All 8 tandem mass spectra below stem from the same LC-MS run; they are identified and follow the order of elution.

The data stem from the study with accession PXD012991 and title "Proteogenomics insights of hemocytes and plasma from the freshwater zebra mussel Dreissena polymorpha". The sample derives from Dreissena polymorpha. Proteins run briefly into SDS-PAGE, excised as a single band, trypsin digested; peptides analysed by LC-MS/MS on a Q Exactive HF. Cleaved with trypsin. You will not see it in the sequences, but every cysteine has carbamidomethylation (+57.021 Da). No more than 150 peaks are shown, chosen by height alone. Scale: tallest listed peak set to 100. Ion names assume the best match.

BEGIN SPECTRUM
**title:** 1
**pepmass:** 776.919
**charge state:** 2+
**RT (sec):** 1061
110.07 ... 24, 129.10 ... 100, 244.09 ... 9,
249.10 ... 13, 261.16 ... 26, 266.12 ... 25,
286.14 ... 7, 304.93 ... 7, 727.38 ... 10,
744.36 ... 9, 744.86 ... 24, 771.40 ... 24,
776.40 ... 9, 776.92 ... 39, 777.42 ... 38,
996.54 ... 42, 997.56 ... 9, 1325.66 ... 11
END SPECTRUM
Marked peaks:
129.10: y1-H2O
261.16: y2
727.38: y13(2+)
771.40: y7
776.92: precursor(2+)
777.42: precursor(2+) isotope
996.54: y9
1325.66: y12
First choice: VKEEAPKPANIDNK [90%]
Protein's organism: Dreissena polymorpha
Measured neutral mass: 1551.823 Da

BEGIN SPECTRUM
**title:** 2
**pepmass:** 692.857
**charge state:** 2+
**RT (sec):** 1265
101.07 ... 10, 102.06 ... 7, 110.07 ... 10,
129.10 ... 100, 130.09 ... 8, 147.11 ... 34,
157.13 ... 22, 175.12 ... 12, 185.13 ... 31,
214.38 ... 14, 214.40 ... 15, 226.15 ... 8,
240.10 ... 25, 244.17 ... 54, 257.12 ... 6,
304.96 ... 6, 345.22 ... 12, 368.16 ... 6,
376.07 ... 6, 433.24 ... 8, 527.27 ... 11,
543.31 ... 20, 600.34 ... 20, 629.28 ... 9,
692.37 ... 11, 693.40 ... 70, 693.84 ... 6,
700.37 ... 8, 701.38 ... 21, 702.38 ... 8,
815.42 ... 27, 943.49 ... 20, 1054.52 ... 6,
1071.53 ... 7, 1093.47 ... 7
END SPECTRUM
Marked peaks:
101.07: imm(Q)
102.06: imm(E)
129.10: y1-H2O
130.09: y1-NH3
147.11: y1
157.13: a2
185.13: b2
226.15: y2-H2O
244.17: y2
257.12: internal QQ
345.22: y3
527.27: y10-H2O(2+)
543.31: y5
600.34: y6
701.38: y7
702.38: y7 isotope
815.42: y8
943.49: y9
1054.52: y10-NH3
1071.53: y10
First choice: LAEQQNTGPTTPK [99%]
Protein's organism: Dreissena polymorpha
Measured neutral mass: 1383.699 Da

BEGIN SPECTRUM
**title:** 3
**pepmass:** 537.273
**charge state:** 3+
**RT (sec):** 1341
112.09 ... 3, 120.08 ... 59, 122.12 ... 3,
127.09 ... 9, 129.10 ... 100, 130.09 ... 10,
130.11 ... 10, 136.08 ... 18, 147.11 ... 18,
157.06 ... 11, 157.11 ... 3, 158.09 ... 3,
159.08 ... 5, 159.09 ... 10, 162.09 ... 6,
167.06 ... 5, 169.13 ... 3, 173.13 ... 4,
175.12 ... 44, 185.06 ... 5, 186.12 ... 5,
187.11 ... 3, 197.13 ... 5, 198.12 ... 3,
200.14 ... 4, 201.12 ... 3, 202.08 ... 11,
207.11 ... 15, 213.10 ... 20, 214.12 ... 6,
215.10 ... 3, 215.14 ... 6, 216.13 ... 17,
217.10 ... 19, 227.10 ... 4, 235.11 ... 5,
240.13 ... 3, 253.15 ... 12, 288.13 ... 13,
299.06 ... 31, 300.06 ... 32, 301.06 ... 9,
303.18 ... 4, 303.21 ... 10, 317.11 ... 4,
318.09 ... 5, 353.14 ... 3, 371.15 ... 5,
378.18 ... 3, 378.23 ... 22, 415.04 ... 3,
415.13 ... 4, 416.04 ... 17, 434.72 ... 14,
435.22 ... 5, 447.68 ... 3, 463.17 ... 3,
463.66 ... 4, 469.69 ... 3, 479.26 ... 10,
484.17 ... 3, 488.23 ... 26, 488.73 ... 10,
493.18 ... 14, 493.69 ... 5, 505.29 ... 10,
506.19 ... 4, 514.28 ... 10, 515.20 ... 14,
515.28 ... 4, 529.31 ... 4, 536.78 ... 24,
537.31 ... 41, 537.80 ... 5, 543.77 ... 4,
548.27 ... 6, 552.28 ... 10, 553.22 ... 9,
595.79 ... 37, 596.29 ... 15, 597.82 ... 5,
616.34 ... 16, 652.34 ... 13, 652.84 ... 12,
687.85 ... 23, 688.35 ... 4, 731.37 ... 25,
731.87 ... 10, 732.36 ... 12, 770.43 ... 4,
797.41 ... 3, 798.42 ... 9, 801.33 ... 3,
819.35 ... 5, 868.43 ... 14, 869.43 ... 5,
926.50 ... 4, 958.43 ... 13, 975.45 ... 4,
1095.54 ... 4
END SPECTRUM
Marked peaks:
112.09: imm(R-NH3)
157.11: y1-H2O
158.09: y1-NH3
175.12: y1
185.06: b2-NH3
202.08: b2
303.21: y2
317.11: b3
434.72: y7(2+)
435.22: y7(2+) isotope
529.31: y4
548.27: y9(2+)
597.82: y10(2+)
616.34: y5
731.37: y6
732.36: y6 isotope
868.43: y7
869.43: y7 isotope
1095.54: y9
First choice: SNDVVNIHDSPEKR [90%]; or FSALSKPEEDSSRR at M+1 [5%]
Another sequence also explains some of the peaks.
Protein's organism: Dreissena polymorpha
Measured neutral mass: 1608.797 Da

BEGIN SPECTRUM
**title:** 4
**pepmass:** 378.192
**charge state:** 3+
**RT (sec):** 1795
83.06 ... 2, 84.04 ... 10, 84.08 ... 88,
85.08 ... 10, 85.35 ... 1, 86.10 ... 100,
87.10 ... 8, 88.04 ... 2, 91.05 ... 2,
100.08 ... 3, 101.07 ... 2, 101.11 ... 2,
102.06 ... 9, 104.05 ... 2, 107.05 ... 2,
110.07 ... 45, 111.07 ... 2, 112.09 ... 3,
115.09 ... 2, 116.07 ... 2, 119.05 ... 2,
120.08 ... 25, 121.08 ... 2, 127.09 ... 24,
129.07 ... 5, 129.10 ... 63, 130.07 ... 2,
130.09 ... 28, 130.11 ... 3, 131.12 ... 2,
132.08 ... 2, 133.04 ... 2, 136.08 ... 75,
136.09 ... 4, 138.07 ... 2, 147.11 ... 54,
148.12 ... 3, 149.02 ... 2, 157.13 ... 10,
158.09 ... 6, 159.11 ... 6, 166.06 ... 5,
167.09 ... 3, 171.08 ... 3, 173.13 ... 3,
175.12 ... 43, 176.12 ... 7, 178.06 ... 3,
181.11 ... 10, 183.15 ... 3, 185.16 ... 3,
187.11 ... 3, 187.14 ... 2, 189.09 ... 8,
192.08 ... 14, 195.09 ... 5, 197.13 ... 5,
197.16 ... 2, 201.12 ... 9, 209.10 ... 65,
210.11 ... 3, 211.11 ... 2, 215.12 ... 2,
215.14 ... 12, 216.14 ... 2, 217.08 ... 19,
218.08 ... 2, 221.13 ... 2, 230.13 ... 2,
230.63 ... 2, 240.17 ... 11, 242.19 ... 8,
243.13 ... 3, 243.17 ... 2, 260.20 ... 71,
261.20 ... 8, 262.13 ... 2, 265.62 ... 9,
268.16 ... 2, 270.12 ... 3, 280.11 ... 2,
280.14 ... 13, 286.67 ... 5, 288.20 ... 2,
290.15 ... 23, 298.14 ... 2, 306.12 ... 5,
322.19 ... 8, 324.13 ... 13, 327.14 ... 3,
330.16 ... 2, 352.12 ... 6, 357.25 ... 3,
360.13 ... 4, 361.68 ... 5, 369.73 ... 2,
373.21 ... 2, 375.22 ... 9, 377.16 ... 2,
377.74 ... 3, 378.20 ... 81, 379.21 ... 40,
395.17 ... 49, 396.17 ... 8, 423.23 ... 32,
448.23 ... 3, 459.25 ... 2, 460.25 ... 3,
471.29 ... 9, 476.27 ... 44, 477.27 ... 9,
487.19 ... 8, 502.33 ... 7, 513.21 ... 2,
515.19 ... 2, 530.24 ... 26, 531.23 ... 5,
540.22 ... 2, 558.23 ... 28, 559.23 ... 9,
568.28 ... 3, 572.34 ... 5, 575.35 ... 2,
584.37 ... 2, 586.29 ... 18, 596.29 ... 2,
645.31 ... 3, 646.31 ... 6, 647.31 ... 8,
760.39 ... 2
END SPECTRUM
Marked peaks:
84.08: imm(K-NH3)
85.08: imm(K-NH3) isotope
86.10: imm(L/I)
87.10: imm(L/I) isotope
88.04: imm(D)
101.11: imm(K)
110.07: imm(H)
111.07: imm(H) isotope
129.10: y1-H2O
130.09: y1-NH3
130.11: y1-H2O isotope
136.08: imm(Y)
147.11: y1
148.12: y1 isotope
173.13: internal VT-CO
181.11: a2
189.09: internal TD-CO
201.12: internal VT
209.10: b2
210.11: b2 isotope
217.08: internal TD
218.08: internal TD isotope
230.13: y4-NH3(2+)
242.19: y2-H2O
243.17: y2-NH3
260.20: y2
261.20: y2 isotope
262.13: b3-H2O
280.14: b3
324.13: internal HAD
330.16: internal TDL
375.22: y3
395.17: b4
396.17: b4 isotope
476.27: y4
477.27: y4 isotope
487.19: internal HADY
530.24: a5
531.23: a5 isotope
540.22: b5-H2O
558.23: b5
559.23: b5 isotope
First choice: AHADYVTDLK [99%]
Protein's organism: Dreissena polymorpha
Measured neutral mass: 1131.554 Da

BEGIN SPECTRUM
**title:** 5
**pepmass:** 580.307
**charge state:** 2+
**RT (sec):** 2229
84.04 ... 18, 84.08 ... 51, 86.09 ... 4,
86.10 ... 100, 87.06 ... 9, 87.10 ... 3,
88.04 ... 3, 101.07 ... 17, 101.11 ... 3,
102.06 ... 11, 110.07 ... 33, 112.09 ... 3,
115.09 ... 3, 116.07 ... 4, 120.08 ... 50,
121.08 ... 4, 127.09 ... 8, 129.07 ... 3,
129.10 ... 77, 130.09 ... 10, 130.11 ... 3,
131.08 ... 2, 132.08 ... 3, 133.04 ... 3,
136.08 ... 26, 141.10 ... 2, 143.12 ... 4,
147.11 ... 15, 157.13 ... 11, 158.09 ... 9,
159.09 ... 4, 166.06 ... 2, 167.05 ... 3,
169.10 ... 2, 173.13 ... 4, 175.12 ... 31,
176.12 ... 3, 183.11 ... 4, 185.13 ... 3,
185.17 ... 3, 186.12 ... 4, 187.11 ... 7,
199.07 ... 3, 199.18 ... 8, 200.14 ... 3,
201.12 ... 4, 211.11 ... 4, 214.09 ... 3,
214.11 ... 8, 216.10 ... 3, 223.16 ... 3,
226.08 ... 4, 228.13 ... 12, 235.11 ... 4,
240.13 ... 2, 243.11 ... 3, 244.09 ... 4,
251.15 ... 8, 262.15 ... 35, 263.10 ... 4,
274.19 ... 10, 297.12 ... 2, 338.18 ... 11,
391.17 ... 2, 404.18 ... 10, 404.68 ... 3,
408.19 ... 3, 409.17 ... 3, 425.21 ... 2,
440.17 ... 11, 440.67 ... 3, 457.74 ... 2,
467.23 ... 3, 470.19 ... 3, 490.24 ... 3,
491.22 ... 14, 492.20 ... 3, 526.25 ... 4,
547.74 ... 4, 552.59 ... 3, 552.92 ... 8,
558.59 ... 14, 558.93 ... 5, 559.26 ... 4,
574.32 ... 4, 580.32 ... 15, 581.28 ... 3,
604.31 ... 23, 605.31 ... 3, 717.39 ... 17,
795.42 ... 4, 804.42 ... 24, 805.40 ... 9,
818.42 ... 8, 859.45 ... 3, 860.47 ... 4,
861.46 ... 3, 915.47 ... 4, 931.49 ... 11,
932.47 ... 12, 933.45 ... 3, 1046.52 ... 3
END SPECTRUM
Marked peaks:
84.04: imm(Q-NH3)
86.10: imm(L/I)
87.06: imm(N)
87.10: imm(L/I) isotope
88.04: imm(D)
101.07: imm(Q)
112.09: imm(R-NH3)
158.09: y1-NH3
175.12: y1
176.12: y1 isotope
200.14: a2
211.11: b2-NH3
228.13: b2
262.15: y2
338.18: b3-H2O
425.21: b4-H2O
457.74: y8-H2O(2+)
491.22: y4
604.31: y5
605.31: y5 isotope
717.39: y6
804.42: y7
932.47: y8
1046.52: y9
First choice: INQSLLNDSR [99%]
Protein's organism: Dreissena polymorpha
Measured neutral mass: 1158.599 Da

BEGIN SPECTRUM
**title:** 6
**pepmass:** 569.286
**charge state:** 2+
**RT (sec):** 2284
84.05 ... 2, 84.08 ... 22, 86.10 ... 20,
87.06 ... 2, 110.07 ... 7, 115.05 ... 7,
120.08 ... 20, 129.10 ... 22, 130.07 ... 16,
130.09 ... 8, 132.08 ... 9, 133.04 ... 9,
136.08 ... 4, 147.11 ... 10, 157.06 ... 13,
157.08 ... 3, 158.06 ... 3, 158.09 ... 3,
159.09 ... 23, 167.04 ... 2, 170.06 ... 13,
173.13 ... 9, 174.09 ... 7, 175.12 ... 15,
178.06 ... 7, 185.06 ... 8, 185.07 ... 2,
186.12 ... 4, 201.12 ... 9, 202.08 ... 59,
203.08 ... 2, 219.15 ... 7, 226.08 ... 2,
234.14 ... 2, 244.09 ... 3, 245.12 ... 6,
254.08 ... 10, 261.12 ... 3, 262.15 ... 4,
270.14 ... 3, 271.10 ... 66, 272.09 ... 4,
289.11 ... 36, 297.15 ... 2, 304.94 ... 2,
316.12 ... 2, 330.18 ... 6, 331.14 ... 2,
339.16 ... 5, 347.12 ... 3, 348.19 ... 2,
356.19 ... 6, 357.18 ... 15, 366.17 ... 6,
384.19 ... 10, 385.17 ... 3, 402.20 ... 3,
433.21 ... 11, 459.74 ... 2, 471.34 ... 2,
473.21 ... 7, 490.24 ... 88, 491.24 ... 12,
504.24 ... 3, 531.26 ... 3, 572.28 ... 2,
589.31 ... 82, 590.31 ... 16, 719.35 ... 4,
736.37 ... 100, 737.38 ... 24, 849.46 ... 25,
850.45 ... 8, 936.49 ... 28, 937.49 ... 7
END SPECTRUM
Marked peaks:
86.10: imm(L/I)
87.06: imm(N)
115.05: internal GG
120.08: imm(F)
158.09: y1-NH3
173.13: internal SL-CO
174.09: a2
175.12: y1
185.06: b2-NH3
201.12: internal SL
202.08: b2
203.08: b2 isotope
245.12: y2-NH3
261.12: a3
262.15: y2
271.10: b3-H2O
272.09: b3-NH3
289.11: b3
316.12: internal GGNS
330.18: internal SLF-H2O
348.19: internal SLF
384.19: b4-H2O
385.17: b4-NH3
402.20: b4
433.21: y4
473.21: y5-NH3
490.24: y5
491.24: y5 isotope
531.26: b5-H2O
572.28: y6-NH3
589.31: y6
590.31: y6 isotope
719.35: y7-NH3
736.37: y7
737.38: y7 isotope
849.46: y8
936.49: y9
937.49: y9 isotope
First choice: SNSLFVGGNSR [99%]
Protein's organism: Dreissena polymorpha
Measured neutral mass: 1136.557 Da

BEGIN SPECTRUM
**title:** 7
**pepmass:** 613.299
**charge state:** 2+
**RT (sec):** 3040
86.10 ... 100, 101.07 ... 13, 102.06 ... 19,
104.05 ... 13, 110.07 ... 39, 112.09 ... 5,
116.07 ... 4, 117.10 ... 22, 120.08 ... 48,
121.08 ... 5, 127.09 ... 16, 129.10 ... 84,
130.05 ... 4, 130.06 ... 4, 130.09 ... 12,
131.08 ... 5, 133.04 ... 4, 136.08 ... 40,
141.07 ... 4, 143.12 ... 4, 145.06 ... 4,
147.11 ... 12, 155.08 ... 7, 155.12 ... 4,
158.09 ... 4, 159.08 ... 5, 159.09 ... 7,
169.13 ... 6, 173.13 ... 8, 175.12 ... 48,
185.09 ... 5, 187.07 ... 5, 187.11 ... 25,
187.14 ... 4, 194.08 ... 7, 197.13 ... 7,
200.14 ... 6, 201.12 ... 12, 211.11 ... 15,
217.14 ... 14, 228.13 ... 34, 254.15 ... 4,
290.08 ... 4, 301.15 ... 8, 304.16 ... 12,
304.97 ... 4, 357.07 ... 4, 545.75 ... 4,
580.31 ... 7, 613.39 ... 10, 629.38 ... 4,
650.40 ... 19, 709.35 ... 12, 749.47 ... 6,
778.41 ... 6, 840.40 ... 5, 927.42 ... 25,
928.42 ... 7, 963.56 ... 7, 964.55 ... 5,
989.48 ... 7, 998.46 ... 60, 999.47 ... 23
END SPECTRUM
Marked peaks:
86.10: imm(L/I)
101.07: imm(Q)
102.06: imm(E)
104.05: imm(M)
112.09: imm(R-NH3)
131.08: internal AS-CO
136.08: imm(Y)
141.07: internal AS-H2O
158.09: y1-NH3
159.08: internal AS
175.12: y1
200.14: a2
211.11: b2-NH3
228.13: b2
580.31: y4
709.35: y5
840.40: y6
927.42: y7
928.42: y7 isotope
998.46: y8
999.47: y8 isotope
First choice: VQASMEEYLR [99%]
Protein's organism: Dreissena polymorpha
Measured neutral mass: 1224.583 Da

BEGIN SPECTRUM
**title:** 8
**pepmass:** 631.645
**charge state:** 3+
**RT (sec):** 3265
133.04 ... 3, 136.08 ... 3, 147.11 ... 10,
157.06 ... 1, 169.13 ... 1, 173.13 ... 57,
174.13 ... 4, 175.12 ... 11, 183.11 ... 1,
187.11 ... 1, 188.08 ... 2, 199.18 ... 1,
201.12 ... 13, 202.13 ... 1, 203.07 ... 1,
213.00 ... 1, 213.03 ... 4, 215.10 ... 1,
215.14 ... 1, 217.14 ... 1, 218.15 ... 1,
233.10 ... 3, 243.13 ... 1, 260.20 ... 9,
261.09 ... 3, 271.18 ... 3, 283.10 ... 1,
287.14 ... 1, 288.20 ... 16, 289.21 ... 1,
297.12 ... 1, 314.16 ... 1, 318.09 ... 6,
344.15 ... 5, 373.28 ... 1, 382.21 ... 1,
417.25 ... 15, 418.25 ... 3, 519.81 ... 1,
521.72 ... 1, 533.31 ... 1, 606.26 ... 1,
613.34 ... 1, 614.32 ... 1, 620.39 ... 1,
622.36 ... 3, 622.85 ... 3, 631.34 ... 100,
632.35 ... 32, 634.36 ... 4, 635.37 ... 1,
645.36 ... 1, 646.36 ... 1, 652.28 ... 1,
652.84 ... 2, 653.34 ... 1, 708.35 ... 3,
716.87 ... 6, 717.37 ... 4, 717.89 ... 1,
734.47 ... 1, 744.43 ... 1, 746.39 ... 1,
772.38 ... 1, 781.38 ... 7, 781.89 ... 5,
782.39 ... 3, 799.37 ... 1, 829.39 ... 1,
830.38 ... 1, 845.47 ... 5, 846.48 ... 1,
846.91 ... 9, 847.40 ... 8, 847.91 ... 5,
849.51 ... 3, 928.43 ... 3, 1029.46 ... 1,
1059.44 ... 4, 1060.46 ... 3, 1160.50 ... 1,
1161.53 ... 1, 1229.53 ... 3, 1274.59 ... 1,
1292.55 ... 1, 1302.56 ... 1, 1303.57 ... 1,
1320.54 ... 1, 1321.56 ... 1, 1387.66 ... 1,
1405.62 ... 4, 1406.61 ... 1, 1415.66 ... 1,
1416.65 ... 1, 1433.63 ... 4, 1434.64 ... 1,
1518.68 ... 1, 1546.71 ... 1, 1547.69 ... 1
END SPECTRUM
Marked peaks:
133.04: imm(C(cam))
147.11: y1
173.13: a2
174.13: a2 isotope
183.11: b2-H2O
201.12: b2
202.13: b2 isotope
233.10: internal ME-CO
260.20: y2
261.09: internal ME
314.16: b3-H2O
373.28: y3
533.31: y4
634.36: y5
652.84: y11(2+)
653.34: y11(2+) isotope
708.35: y12-NH3(2+)
716.87: y12(2+)
717.37: y12(2+) isotope
772.38: y13-H2O(2+)
781.38: y13(2+)
781.89: y13(2+) isotope
782.39: y13(2+) 2nd isotope
846.91: y14(2+)
First choice: SLMEQGLRDNDTCLLK [99%]
Protein's organism: Dreissena polymorpha
Measured neutral mass: 1891.913 Da